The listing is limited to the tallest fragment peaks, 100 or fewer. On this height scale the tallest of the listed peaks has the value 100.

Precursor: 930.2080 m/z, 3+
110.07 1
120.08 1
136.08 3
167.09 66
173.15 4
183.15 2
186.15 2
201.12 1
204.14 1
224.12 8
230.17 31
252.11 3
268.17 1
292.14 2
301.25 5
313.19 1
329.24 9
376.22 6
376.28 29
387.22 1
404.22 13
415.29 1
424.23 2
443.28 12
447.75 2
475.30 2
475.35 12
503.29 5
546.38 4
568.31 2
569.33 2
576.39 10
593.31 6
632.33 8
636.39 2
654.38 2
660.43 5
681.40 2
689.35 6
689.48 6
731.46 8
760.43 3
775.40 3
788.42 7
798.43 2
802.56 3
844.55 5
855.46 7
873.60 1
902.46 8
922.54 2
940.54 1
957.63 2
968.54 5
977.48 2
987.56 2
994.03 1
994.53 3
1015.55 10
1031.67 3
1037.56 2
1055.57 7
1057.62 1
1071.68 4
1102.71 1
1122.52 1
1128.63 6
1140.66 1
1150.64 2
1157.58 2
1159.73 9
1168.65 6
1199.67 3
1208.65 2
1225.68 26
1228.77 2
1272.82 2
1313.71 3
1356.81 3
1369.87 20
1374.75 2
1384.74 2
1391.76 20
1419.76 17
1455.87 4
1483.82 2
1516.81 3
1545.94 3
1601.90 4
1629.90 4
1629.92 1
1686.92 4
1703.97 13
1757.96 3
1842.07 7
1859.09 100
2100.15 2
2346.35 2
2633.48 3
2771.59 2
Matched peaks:
whole tag	230.17
y1	376.28
b11	1225.68
a12	1391.76
y12	1369.87
b12	1419.76
b2	443.28
y2	475.35
y3	576.39
b1	329.24
y10	1159.73
b9	1055.57
b7	855.46
y4	689.48
b10	1168.65
b8	968.54
a1	301.25
a14	1601.90
b15	1686.92
b14	1629.90
y8	1031.67
y5	802.56
b16	1757.96
b19++ iso1	994.53
y13-H2O	1545.94
b13	1516.81
y11	1272.82
b6	798.43
b20	2100.15
b4	654.38
b9-H2O	1037.56
y22	2346.35
b11-NH3	1208.65
b10-H2O	1150.64
a2	415.29
PIG internal	268.17
a8	940.54
b19++	994.03
y6	873.60
a10	1140.66
Imm-H	110.07
y9	1102.71
Candidates, best first:
#1 (tmt)-VNPNGSGISLGH(cam)PIGATGALITVK(tmt) (probable, 90%)
PTMs: a TMT 6/10/11-plex tag on the N-terminus, carbamidomethylation on H12 and a TMT 6/10/11-plex tag on K24; Intensity explained: 43%; Backbone bonds with an ion: 20 of 23; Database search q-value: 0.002; Protein's organism: Cupriavidus necator; Neutral mass: 2787.602 Da; Order taken from the database: P3-N4, G5-S6, T17-G18

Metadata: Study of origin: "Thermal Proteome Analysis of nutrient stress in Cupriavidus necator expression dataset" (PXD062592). Sample from Cupriavidus necator H16. Sample conditions: strain: H16; material: cells. The proteins were cleaved with trypsin. What were the spectra measured on? Q Exactive. Fragment peaks have been charge-reduced to 1+ wherever their charge could be determined.